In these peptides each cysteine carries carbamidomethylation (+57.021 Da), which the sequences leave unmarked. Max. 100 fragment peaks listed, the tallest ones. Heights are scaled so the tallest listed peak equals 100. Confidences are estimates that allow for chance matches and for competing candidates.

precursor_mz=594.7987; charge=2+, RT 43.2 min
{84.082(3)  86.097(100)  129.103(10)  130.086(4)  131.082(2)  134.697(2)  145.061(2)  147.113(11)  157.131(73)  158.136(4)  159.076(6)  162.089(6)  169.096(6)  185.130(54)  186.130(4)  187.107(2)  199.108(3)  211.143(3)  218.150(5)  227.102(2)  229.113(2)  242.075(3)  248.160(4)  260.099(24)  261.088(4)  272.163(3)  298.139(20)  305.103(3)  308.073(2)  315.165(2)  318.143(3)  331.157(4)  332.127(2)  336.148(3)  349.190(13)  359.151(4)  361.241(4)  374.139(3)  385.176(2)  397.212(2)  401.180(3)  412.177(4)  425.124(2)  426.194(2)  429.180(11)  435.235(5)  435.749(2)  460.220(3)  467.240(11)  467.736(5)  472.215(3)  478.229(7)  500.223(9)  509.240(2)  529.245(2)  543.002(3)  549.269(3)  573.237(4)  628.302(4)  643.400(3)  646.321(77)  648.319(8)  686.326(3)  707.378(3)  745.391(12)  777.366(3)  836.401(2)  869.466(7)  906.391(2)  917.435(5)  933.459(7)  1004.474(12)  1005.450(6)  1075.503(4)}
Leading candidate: IASGDVPAEMAK
Confidence: very high, 99%
Chemical formula: C50H85N13O18S; Calculated monoisotopic mass: 1187.5856 Da; Protein: ATP-dependent Clp protease, ATP-binding subunit (SP_2194, A0A0H2USJ7); Measured neutral mass: 1187.583 Da; Order taken from the database: G4-D5
Peak annotations:
147.113  y1
218.150  y2
349.190  y3
478.229  y4
549.269  y5
646.321  y6
745.391  y7
917.435  y9
1004.474  y10
1075.503  y11
185.130  b2
272.163  b3
129.103  y1-H2O
130.086  y1-NH3
460.220  y4-H2O
628.302  y6-H2O
529.245  y11-H2O++
426.194  b5-H2O
157.131  a2
131.082  internal AS-CO
145.061  internal SG
159.076  internal AS
169.096  internal PA
261.088  internal EM
298.139  internal PAE
332.127  internal AEM
429.180  internal PAEM
84.082  Imm-K-NH3
86.097  Imm-L/I
158.136  a2 iso1

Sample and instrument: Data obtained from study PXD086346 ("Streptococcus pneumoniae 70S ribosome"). Organism of origin: Streptococcus pneumoniae TIGR4. Peptides were generated by digestion with trypsin. Acquired on Q Exactive HF.